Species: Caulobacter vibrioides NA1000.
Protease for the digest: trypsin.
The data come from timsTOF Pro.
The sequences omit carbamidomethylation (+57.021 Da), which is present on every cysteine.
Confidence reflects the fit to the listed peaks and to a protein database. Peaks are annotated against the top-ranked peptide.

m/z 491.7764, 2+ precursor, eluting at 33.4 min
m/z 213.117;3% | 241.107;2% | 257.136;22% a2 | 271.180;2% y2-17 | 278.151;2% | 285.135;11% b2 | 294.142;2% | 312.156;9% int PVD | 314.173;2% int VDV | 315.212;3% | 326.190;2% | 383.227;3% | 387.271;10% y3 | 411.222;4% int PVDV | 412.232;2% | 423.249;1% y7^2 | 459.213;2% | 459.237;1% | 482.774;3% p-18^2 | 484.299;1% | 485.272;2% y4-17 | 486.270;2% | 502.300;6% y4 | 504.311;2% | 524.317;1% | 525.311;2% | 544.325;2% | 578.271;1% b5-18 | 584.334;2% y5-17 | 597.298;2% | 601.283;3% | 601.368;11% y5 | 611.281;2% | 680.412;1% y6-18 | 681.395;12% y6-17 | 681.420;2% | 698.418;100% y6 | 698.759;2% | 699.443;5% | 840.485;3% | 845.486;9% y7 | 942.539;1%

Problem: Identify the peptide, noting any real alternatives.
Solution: HFPVDVLR [very high]

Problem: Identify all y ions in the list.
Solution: y3, y4, y5, y6 and y7.

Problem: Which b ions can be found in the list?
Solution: b2.

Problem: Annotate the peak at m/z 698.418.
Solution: m/z 698.418: y6, the last 6 residues (PVDVLR), charge 1+.